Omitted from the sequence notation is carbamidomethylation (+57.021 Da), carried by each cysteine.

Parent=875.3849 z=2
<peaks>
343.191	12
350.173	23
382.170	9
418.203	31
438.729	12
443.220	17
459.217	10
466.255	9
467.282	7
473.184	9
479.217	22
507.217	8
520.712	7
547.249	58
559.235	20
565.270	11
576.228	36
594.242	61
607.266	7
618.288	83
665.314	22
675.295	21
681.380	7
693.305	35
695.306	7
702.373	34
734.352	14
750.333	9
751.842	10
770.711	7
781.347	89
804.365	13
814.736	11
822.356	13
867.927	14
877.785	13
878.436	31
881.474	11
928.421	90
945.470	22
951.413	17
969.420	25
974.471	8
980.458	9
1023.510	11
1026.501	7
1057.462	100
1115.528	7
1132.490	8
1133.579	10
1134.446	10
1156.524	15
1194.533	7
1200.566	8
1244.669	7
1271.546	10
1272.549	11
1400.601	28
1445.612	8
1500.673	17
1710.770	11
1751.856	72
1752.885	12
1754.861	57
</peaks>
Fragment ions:
418.203	y4
547.249	y5
618.288	y6
781.347	y7
928.421	y8
1057.462	y9
1156.524	y10
1271.546	y11
1400.601	y12
750.333	y13++
350.173	b3
479.217	b4
594.242	b5
693.305	b6
822.356	b7
969.420	b8
1132.490	b9
382.170	y7-H2O++
520.712	y9-NH3++
576.228	b5-H2O
675.295	b6-H2O
951.413	b8-H2O
665.314	a6
1272.549	y11 isotope
Potential peptides: {"SYVEDVEFYAEDAGR": "confident"}
PTMs: none; Calculated mass: 1748.7530 Da; Observed mass: 1748.755 Da; Order taken from the database: S1-Y2, D12-R15

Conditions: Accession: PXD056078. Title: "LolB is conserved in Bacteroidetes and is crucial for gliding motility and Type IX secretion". Origin (species): Flavobacterium johnsoniae. The protease used was trypsin. Mass spectrometer: timsTOF Pro.